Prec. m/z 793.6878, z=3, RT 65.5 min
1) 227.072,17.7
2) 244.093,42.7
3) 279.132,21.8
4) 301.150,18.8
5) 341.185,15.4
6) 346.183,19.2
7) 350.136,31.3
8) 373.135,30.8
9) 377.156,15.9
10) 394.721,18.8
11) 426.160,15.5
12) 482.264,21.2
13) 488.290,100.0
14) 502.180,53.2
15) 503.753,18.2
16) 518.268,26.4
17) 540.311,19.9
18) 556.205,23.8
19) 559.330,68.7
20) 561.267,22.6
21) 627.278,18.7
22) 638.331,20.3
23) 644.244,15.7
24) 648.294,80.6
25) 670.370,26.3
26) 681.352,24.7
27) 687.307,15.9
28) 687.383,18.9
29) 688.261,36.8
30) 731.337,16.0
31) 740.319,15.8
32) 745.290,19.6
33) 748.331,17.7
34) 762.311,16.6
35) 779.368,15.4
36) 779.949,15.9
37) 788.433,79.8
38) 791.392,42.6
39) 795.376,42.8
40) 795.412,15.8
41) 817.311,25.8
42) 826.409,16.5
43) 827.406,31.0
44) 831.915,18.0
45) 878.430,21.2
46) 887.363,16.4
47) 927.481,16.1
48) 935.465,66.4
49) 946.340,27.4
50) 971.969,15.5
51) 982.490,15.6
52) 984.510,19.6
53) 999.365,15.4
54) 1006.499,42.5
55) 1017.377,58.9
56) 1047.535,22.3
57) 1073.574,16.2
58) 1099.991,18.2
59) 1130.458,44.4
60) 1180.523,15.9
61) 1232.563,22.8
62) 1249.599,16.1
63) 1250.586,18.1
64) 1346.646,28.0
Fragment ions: 244.093: b2 | 301.150: int(TQA) | 373.135: b3 | 394.721: y7^2 | 488.290: y4 | 502.180: b4 | 503.753: y9^2 | 559.330: y5 | 670.370: y6-NH3 | 687.383: y6 | 688.261: b5 | 788.433: y7 | 817.311: b6 | 935.465: y8 | 946.340: b7 | 999.365: b8-H2O | 1006.499: y9 | 1017.377: b8 | 1130.458: b9 | 1232.563: y11-NH3 | 1249.599: y11
Putative peptide: DQEEWEEAINEAM(ox)TQAPLMK (near certain)
PTMs: oxidation on M13; Precursor mass error: +0.4 ppm; Matched intensity: 47%

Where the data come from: This one is from Arabidopsis thaliana. Experimental condition: extract: IgG bead affinity purification, in-gel tryptic digest. The enzyme used for digestion was trypsin. Acquisition was done on maXis.